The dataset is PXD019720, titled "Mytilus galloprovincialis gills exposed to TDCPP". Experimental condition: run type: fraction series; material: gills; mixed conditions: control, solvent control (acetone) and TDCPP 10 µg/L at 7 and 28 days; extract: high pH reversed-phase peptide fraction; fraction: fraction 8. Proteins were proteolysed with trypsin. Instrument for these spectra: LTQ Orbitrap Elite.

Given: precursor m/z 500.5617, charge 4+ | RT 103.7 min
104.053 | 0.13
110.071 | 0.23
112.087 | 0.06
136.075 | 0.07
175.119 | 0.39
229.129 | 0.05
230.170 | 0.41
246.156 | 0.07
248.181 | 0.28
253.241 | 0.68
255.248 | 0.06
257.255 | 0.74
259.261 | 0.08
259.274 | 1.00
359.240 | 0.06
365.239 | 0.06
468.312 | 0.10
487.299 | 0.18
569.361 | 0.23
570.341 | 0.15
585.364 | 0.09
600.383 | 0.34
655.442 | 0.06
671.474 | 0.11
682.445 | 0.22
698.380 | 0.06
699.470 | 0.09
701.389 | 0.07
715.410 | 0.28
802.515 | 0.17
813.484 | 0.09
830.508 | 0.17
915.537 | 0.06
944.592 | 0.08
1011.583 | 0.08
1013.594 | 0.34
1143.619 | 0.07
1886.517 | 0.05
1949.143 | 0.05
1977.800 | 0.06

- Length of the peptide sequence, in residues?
  The peptide is 13 residues long.

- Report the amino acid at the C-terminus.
  Residue: arginine (R).

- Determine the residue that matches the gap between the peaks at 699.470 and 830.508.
  A residue mass of 131.040, that of methionine (M), matches the observed gap of 131.038.

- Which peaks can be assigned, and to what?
  y1 +R 175.119, y2 +A 246.156, y3 +L 359.240, y4 +Q 487.299, y5 +I 600.383, y6 +D 715.410, y8^2+ +PK[TMT6plex] 585.364, b4 699.470, b5 +M 830.508, y2-NH3 229.129, y6-NH3 698.380, b2-NH3 468.312, b3-NH3 569.361, b4-NH3 682.445, b5-NH3 813.484, a4 671.474, a5 802.515, internal-PK[TMT6plex]D 570.341, internal-MPK[TMT6plex]D 701.389, imm M 104.053, imm R-NH3 112.087, intact tag 230.170

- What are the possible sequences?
  [TMT6plex]-RVTIMPK[TMT6plex]DIQLAR [99%]

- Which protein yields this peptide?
  Histone H2A (MGAL_10B000810, A0A8B6F4A1), residues 243 to 255 (not unique: other genes encoding it, 3).

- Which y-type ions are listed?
  y1, y2, y3, y4, y5, y6 and y8.

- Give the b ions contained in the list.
  b4 and b5.

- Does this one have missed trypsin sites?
  The peptide has 2, after R1 and K7.